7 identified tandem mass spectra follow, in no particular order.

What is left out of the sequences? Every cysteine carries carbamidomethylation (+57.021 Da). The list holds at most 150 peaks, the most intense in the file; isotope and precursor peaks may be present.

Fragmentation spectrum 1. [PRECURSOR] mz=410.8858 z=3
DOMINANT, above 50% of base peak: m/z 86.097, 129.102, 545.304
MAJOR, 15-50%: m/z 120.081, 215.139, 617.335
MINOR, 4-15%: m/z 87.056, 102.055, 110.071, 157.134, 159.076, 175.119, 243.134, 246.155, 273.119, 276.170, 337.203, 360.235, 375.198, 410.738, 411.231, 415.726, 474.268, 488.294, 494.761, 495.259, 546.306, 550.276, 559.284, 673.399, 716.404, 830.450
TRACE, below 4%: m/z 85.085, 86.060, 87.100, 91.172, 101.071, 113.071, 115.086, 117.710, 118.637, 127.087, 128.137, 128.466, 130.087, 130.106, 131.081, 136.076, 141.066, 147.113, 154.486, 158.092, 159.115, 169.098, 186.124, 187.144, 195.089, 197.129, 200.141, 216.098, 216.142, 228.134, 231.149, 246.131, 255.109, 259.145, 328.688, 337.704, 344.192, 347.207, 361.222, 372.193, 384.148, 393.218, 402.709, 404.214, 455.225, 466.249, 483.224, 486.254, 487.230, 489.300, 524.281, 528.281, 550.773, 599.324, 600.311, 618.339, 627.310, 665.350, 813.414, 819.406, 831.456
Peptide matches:
1. LEGTNVEQGKR (99%)
Cleavages seen: 9 of 10 | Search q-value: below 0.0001
Fragment annotation:
L/I immonium: 86.097
N immonium: 87.056
L/I immonium+i: 87.100
Q immonium: 101.071
E immonium: 102.055
y1-NH3: 158.092
y1: 175.119
a2: 215.139
a2+i: 216.142
b2: 243.134
internal-GTN-H2O: 255.109
internal-GTN: 273.119
y3: 360.235
y7²⁺: 415.726
y8²⁺: 466.249
y4: 488.294
y4+i: 489.300
y9²⁺: 494.761
y9²⁺+i: 495.259
y10-H2O²⁺: 550.276
y10-H2O²⁺+i: 550.773
y10²⁺: 559.284
y5-H2O: 599.324
y5-NH3: 600.311
y5: 617.335
y5+i: 618.339
y6: 716.404
y7-NH3: 813.414
y7: 830.450
y7+i: 831.456

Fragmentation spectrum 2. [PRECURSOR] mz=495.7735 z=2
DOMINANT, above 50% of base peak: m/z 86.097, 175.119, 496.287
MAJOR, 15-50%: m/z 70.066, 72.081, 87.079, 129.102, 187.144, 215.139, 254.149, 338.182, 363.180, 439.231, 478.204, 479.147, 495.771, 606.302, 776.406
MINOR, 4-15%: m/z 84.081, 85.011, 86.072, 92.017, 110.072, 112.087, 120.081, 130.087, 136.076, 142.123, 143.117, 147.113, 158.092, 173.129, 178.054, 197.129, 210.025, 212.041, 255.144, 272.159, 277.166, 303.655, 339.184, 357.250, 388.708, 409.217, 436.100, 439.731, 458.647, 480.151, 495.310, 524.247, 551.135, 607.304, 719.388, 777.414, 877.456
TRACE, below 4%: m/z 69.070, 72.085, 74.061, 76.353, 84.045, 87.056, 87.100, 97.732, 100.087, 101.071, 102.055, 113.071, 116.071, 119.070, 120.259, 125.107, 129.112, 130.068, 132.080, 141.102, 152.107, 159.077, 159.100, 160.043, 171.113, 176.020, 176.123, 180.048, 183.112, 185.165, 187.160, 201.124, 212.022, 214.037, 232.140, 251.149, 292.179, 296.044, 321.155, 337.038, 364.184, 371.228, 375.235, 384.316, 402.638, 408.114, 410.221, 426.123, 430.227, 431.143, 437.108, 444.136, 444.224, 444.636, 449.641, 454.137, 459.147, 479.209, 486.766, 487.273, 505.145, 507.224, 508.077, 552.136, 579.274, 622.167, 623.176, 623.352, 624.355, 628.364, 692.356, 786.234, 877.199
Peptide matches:
1. ITGIKDMGR (99%)
Cleavages seen: 8 of 8 | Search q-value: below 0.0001
Fragment annotation:
T immonium: 74.061
K-NH3 immonium: 84.081
L/I immonium: 86.097
L/I immonium+i: 87.100
R-NH3 immonium: 112.087
R immonium: 129.112
internal-GI-CO: 143.117
y1-NH3: 158.092
internal-TG: 159.077
internal-GI: 171.113
y1: 175.119
y1+i: 176.123
a2: 187.144
b2-H2O: 197.129
b2: 215.139
y2: 232.140
b3-H2O: 254.149
b3: 272.159
y5²⁺: 303.655
y3: 363.180
y3+i: 364.184
y7²⁺: 388.708
y8-H2O²⁺: 430.227
y8²⁺: 439.231
y8²⁺+i: 439.731
y4: 478.204
y4+i: 479.209
precursor-H2O²⁺: 486.766
precursor²⁺: 495.771
y5: 606.302
y5+i: 607.304
b6: 628.364
y6: 719.388
y7: 776.406
y7+i: 777.414
y8: 877.456

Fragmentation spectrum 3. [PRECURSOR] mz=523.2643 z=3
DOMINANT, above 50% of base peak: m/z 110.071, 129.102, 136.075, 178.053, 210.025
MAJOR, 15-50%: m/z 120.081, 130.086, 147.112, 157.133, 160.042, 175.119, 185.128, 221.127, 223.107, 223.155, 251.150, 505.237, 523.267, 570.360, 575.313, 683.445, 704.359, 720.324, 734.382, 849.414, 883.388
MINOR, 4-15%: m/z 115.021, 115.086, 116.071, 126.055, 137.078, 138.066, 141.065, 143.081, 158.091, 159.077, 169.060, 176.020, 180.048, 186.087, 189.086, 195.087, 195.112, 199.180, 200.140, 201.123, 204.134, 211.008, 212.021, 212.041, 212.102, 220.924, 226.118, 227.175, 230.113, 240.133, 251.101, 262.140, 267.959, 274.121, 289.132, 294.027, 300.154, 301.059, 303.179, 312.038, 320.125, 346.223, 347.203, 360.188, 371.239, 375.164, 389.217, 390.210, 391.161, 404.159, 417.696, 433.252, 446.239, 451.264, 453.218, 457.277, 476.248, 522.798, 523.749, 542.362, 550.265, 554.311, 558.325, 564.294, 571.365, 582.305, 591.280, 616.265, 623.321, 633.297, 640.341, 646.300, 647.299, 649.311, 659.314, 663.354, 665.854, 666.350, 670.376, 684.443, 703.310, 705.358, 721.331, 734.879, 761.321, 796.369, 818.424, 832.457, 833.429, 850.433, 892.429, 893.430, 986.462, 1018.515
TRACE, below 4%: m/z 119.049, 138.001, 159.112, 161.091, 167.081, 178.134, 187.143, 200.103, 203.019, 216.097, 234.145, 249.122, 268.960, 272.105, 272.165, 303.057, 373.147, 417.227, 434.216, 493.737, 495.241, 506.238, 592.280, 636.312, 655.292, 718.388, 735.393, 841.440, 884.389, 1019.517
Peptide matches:
1. HLLSMHDAICKDK (99%)
Cleavages seen: 9 of 12 | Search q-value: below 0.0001
Fragment annotation:
H immonium: 110.071
y1-H2O: 129.102
y1-NH3: 130.086
y1: 147.112
a2: 223.155
b2: 251.150
y2: 262.140
internal-DAI: 300.154
b3-H2O: 346.223
b6²⁺: 360.188
internal-CKD: 404.159
b7²⁺: 417.696
b4-H2O: 433.252
b4: 451.264
b8²⁺: 453.218
y8²⁺: 493.737
y4: 550.265
a5: 554.311
b5-H2O: 564.294
b5: 582.305
y11²⁺: 659.314
y5: 663.354
y6: 734.382
y7: 849.414
y8: 986.462
b9: 1018.515
b9+i: 1019.517

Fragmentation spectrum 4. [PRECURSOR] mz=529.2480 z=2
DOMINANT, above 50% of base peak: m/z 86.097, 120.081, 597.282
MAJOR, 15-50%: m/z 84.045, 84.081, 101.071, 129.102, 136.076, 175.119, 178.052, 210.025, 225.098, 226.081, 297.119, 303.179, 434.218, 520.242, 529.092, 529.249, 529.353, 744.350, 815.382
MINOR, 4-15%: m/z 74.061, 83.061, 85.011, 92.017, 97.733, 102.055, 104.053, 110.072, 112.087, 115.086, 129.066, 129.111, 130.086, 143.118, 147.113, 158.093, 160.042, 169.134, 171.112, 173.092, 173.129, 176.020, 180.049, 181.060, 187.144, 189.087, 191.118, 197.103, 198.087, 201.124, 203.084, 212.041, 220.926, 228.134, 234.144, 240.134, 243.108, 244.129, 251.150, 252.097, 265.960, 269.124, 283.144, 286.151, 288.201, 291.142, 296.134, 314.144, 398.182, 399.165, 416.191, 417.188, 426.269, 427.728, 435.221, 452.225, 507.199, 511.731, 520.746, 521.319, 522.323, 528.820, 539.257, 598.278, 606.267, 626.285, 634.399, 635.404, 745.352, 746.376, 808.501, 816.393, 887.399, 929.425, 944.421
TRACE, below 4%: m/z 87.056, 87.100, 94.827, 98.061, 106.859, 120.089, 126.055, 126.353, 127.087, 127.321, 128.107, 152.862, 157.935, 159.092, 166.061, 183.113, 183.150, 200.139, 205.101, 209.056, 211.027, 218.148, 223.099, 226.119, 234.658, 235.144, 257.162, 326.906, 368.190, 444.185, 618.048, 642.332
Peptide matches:
1. QNAFYMQR (99%)
Cleavages seen: 7 of 7 | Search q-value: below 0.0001
Fragment annotation:
Q-NH3 immonium: 84.045
N immonium: 87.056
a1: 101.071
M immonium: 104.053
R-NH3 immonium: 112.087
F immonium: 120.081
Y immonium: 136.076
y1-NH3: 158.093
y1: 175.119
b2-H2O: 225.098
b2-NH3: 226.081
b2: 243.108
a3: 286.151
b3-H2O: 296.134
b3-NH3: 297.119
y2: 303.179
b3: 314.144
y3-NH3: 417.188
y3: 434.218
y3+i: 435.221
b4-NH3: 444.185
precursor-H2O²⁺: 520.242
precursor-H2O²⁺+i: 520.746
precursor²⁺: 529.249
y4: 597.282
b5-H2O: 606.267
y5: 744.350
y5+i: 745.352
y6: 815.382
y7: 929.425

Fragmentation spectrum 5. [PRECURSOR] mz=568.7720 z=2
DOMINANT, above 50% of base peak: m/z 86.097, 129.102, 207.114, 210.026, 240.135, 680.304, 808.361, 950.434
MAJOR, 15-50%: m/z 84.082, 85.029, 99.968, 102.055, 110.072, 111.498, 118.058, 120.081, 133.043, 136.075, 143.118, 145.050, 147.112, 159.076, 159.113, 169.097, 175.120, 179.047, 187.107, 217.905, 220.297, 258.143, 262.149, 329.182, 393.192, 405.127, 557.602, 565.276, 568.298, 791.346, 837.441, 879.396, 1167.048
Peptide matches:
1. VSAAQDTAMSR (99%)
Cleavages seen: 8 of 10 | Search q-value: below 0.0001
Fragment annotation:
internal-SA: 159.076
a2: 159.113
b2-H2O: 169.097
y1: 175.120
b2: 187.107
b3-H2O: 240.135
b3: 258.143
y2: 262.149
b4: 329.182
y3: 393.192
y5: 565.276
y6: 680.304
y7-NH3: 791.346
y7: 808.361
y8: 879.396
y9: 950.434

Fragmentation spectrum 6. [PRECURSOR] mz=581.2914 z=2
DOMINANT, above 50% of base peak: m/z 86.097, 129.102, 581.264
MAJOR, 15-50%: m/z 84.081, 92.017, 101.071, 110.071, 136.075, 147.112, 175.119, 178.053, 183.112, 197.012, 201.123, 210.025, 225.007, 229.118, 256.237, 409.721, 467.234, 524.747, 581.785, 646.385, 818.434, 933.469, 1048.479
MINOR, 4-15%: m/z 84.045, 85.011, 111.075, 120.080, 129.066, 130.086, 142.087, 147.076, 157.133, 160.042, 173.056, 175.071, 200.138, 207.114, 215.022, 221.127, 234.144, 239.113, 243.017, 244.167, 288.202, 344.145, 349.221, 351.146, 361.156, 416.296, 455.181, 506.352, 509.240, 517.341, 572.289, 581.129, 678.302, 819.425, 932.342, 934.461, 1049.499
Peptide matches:
1. LDDGDETKLR (99%)
Cleavages seen: 8 of 9 | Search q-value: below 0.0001
Fragment annotation:
E-H2O immonium: 84.045
K-NH3 immonium: 84.081
L/I immonium: 86.097
internal-DG: 173.056
y1: 175.119
a2: 201.123
b2: 229.118
y2: 288.202
b3: 344.145
y7²⁺: 409.721
y3: 416.296
y8²⁺: 467.234
y4: 517.341
y9²⁺: 524.747
precursor-H2O²⁺: 572.289
y5: 646.385
y7: 818.434
y8: 933.469
y9: 1048.479

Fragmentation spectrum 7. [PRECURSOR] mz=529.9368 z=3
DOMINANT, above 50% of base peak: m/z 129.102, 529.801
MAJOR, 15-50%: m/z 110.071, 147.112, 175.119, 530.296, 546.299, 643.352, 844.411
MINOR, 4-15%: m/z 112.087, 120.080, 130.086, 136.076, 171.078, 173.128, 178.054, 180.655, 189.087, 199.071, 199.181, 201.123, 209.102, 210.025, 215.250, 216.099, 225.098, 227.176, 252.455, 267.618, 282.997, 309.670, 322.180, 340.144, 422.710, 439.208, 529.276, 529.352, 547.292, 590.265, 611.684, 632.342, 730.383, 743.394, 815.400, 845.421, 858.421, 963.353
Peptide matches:
1. KADVLSEDSPGEGRK (90%)
Cleavages seen: 5 of 14 | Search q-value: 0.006
Fragment annotation:
R-NH3 immonium: 112.087
y1-H2O: 129.102
y1-NH3: 130.086
y1: 147.112
y6²⁺: 322.180
y5: 546.299
y6: 643.352
y7: 730.383
b7: 743.394
b8: 858.421

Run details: The analysed material came from Arabidopsis thaliana. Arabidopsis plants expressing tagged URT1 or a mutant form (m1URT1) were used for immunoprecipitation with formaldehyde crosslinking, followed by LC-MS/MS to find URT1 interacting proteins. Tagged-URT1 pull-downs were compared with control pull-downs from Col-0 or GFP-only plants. The digestion used trypsin.